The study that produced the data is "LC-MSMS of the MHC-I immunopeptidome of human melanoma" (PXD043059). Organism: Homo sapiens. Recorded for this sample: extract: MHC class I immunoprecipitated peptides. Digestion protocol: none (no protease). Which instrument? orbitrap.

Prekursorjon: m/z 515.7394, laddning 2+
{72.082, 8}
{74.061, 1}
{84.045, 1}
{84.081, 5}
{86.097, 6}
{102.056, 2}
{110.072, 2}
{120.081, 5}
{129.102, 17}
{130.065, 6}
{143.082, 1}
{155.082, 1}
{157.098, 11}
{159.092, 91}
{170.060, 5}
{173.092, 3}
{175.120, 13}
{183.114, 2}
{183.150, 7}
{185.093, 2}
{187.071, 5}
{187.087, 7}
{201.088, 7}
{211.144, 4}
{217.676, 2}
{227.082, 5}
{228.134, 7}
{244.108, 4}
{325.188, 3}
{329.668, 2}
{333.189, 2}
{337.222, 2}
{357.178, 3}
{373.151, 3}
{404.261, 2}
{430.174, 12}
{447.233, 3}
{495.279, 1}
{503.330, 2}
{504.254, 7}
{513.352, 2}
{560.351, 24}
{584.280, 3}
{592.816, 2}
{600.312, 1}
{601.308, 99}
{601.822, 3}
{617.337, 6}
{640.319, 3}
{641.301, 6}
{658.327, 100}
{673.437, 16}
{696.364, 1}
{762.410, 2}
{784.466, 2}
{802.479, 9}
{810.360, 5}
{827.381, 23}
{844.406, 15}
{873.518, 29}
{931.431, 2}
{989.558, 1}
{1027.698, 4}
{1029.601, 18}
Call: DAWGPGNSAR, probability 0.99
Mods: none; Formula: C43H63N15O15; Calculated mass: 1029.4628 Da; Precursor mass error: +1.4 ppm; Share of listed intensity explained: 60%; Backbone bonds with an ion: 7 of 9; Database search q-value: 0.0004; Protein's organism: Homo sapiens; Precursor neutral mass: 1029.464 Da; Order not shown by the fragments: D1-A2, S8-A9
Matched peaks: 155.082 is internal GP | 159.092 is immonium W | 175.120 is y1 | 187.071 is b2 | 244.108 is internal WG | 329.668 is y7²⁺ | 333.189 is y3 | 373.151 is b3 | 430.174 is b4 | 447.233 is y4 | 504.254 is y5 | 584.280 is y6-NH3 | 601.308 is y6 | 640.319 is y7-H2O | 641.301 is y7-NH3 | 658.327 is y7 | 827.381 is y8-NH3 | 844.406 is y8
Likely co-fragmented peptide: GVAELGVTKR, 2+, precursor 515.31. Ions: 157.098 is b2 | 228.134 is b3 | 357.178 is b4 | 404.261 is y3 | 503.330 is y4 | 560.351 is y5 | 673.437 is y6 | 802.479 is y7 | 873.518 is y8